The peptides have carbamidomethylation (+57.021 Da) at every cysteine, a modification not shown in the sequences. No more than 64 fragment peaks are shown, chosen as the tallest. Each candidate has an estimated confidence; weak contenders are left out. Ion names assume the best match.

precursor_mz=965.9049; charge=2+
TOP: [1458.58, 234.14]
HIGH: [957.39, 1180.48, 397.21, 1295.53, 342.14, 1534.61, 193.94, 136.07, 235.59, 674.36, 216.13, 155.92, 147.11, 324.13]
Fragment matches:
147.11  y_1
234.14  y_2
397.21  y_3
1180.48  y_10
1458.58  y_12
1534.61  b_14
216.13  y_2-H2O
342.14  b_4-H2O
957.39  parent-NH3^2
136.07  imm Y
Top candidate: GNTSLYDHNDNTSDYSK - 90%
Mods: none
Chemical formula: C79H115N23O34
Calculated monoisotopic mass: 1929.7977 Da
Share of listed intensity explained: 71%
Bond coverage: 5 of 16
Organism: Escherichia coli
Precursor neutral mass: 1929.795 Da
Residues the ladder does not order: G1-L5, Y6-D7, H8-D14

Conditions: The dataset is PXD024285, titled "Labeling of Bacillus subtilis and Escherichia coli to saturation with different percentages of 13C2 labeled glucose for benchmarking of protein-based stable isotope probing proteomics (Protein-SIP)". The study's record names Escherichia coli and Bacillus subtilis subsp. subtilis 6051-HGW. Benchmark for protein-based stable isotope probing: Escherichia coli and Bacillus subtilis pure cultures were grown to saturation labeling with glucose in which 0 to 10% was replaced by single-carbon labeled 13C2 glucose (eight levels, triplicate cultures). Proteomes were measured to test algorithms estimating 13C content of peptides. Cell pellets lysed in SDS/DTT buffer at 95 °C, FASP tryptic digestion; 400-800 ng peptides on C18 precolumn and 50 cm PepMap C18 column, 140 min gradient, Q Exactive Plus, MS1 resolution 70,000, data-dependent MS/MS. Experimental condition: strain: K12; material: cells; medium: M9 minimal medium with glucose; treatment: glucose-2-13C labeling; dose: 0% 13C2 glucose (natural abundance). Proteins were cut into peptides with trypsin. Fragmentation by HCD; spectra measured on Q Exactive Plus.